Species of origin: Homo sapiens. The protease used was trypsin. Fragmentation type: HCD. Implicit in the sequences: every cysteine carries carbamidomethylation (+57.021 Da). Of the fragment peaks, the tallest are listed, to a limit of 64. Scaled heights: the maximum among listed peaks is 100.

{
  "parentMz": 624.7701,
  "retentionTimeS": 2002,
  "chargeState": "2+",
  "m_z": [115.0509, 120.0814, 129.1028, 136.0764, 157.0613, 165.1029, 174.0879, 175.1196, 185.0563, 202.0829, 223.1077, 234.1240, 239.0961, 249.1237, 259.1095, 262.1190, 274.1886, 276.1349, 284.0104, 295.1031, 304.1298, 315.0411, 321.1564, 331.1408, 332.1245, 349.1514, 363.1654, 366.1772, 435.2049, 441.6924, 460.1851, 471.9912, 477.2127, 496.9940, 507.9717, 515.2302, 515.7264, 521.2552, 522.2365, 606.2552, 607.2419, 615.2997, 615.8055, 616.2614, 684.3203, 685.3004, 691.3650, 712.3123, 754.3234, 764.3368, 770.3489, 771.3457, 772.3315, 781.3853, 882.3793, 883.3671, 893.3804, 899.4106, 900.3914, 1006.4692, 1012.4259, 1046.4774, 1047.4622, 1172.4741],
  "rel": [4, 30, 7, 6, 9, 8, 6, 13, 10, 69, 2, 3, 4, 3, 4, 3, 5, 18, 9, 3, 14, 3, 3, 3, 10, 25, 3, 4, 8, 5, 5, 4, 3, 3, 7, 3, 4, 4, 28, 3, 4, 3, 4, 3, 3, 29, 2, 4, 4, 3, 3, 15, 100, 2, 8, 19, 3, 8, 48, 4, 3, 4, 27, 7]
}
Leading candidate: SNFQ(+0.98)SYSCVR (99%)
Molecular formula: C52H77N15O19S
Mass error: +1.2 ppm
From protein: Interleukin-17 receptor B (IL17RB, Q9NRM6)
Precursor neutral mass: 1247.526 Da
Order not fixed by the main ion series: S1-N2, S7-C8
Peak labels:
- y(1)+, 175.1196
- y(2)+, 274.1886
- y(4)+, 521.2552
- y(5)+, 684.3203
- y(6)+, 771.3457
- y(7)+, 900.3914
- y(8)+, 1047.4622
- b(2)+, 202.0829
- b(3)+, 349.1514
- y(6)-NH3+, 754.3234
- y(7)-H2O+, 882.3793
- y(7)-NH3+, 883.3671
- y(7)-H2O++, 441.6924
- y(8)-H2O++, 515.2302
- y(8)-NH3++, 515.7264
- b(2)-NH3+, 185.0563
- b(3)-H2O+, 331.1408
- b(3)-NH3+, 332.1245
- b(4)-H2O+, 460.1851
- a(2)+, 174.0879
- a(3)+, 321.1564
- precursor-NH3++, 616.2614
- int. NF-CO, 234.1240
- int. NF, 262.1190
- immonium F, 120.0814
- immonium Y, 136.0764